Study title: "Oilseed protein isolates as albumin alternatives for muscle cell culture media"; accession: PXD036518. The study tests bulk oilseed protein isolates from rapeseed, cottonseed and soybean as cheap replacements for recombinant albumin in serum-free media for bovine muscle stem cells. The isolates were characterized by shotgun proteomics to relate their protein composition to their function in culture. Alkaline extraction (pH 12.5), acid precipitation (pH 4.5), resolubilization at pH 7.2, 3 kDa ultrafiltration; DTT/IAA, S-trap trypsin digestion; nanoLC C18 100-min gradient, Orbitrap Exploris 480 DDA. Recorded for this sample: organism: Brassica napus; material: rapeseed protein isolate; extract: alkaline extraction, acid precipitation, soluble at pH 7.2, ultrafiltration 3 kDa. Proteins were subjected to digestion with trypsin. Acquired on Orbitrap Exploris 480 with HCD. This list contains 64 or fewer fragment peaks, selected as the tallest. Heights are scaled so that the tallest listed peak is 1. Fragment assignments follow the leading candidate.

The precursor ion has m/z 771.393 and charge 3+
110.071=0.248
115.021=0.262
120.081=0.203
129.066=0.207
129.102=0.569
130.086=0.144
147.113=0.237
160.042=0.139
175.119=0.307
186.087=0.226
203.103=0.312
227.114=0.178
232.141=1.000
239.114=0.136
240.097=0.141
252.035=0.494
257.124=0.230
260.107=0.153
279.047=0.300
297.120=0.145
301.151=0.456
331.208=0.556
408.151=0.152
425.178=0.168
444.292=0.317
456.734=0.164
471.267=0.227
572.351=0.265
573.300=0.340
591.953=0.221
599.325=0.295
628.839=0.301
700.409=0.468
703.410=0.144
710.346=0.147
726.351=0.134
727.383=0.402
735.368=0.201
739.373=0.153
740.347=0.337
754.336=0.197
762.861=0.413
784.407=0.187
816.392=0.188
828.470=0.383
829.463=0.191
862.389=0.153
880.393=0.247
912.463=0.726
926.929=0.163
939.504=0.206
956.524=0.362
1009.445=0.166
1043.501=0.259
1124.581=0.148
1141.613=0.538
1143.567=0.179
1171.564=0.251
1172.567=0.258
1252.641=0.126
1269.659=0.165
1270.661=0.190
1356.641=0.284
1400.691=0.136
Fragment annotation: 232.141 y2, 912.463 b8, 331.208 y3, 1141.613 y10, 700.409 y6, 727.383 b6, 828.470 y7, 956.524 y8, 444.292 y4, 175.119 y1, 599.325 b5, 1356.641 b12, 572.351 y5, 1043.501 b9, 1172.567 b10 isotope, 1171.564 b10, 257.124 internal QQ, 471.267 b4, 186.087 internal QG, 939.504 y8-NH3, 1270.661 y11 isotope, 784.407 b7, 1143.567 a10, 227.114 b2-NH3, 1269.659 y11, 456.734 b8 2+, 260.107 internal QM, 862.389 b15-NH3 2+, 1124.581 y10-NH3, 1400.691 y12, 1252.641 y11-NH3
Assignment: SRVQQQGQMQGQQQQQIVGR
Probability correct: 0.99
PTMs: none; Calculated monoisotopic mass: 2311.1564 Da; Bond coverage: 15 of 19; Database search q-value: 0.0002; Source protein: BnaC01g19310D protein (BnaC01g19310D, A0A078GVU3); Location: 130-149; Organism: Brassica napus; Precursor neutral mass: 2311.157 Da